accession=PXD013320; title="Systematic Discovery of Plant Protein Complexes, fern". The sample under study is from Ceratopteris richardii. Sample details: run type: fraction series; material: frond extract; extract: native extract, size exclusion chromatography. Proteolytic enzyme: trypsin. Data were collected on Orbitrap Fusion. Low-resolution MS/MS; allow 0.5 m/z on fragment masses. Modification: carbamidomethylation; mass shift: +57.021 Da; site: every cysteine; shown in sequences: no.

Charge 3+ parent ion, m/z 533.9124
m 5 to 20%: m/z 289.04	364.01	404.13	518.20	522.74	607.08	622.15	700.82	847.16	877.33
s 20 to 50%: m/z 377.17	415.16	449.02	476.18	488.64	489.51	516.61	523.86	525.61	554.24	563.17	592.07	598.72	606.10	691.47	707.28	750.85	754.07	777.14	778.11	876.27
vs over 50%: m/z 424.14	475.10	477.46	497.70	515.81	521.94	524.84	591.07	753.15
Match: SHPQDGPQFMAADAK
Assignment confidence: confident, 99%
Chemical formula: C68H102N20O23S; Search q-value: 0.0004; Source protein: Thioredoxin domain-containing protein (KP509_36G009200, A0A8T2QAN1); Protein positions: 80-94; Neutral mass: 1598.715 Da; Order not fixed by the main ion series: S1-D5, P7-Q8, A12-K15
Fragment matches: 497.70 -> b9^2; 424.14 -> b8^2; 475.10 -> y5; 753.15 -> y7; 606.10 -> y6; 488.64 -> b9-18^2; 563.17 -> b10^2; 754.07 -> y7+i; 554.24 -> b10-18^2; 415.16 -> b8-18^2; 598.72 -> b11^2; 377.17 -> y7^2; 476.18 -> y5+i; 847.16 -> b8; 404.13 -> y4; 518.20 -> y10^2; 607.08 -> y6+i; 622.15 -> b6